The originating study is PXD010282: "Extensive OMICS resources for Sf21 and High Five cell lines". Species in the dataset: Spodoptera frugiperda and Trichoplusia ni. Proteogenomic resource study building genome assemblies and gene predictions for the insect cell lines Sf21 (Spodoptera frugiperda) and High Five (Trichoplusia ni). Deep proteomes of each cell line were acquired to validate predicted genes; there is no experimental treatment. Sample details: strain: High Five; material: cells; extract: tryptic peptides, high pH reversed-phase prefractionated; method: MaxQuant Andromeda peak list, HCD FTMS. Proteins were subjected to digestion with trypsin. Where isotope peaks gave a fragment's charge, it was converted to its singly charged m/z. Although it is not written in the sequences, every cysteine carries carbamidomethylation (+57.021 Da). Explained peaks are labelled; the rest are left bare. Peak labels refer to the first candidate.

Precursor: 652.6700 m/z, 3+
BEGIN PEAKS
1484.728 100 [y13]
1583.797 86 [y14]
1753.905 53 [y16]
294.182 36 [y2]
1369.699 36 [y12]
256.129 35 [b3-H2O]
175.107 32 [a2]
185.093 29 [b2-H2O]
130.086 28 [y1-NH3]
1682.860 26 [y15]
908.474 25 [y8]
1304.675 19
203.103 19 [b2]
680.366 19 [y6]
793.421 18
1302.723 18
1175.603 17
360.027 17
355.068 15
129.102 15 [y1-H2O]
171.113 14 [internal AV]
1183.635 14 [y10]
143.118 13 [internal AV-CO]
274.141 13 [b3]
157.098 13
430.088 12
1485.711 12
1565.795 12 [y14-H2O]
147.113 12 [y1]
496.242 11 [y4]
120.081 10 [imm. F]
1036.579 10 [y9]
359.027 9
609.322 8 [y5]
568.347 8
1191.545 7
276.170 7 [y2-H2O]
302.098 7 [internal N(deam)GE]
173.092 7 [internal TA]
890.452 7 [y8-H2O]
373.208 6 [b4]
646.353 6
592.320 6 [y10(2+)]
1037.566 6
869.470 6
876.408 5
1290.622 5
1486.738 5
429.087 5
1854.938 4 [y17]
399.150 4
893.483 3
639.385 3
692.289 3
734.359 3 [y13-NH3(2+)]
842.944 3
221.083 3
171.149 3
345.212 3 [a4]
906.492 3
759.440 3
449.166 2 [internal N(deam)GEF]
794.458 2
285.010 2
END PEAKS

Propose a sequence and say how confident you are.
TTAVVN(deam)GEFKDIALSDFK
Confidence: 98%
Also possible: -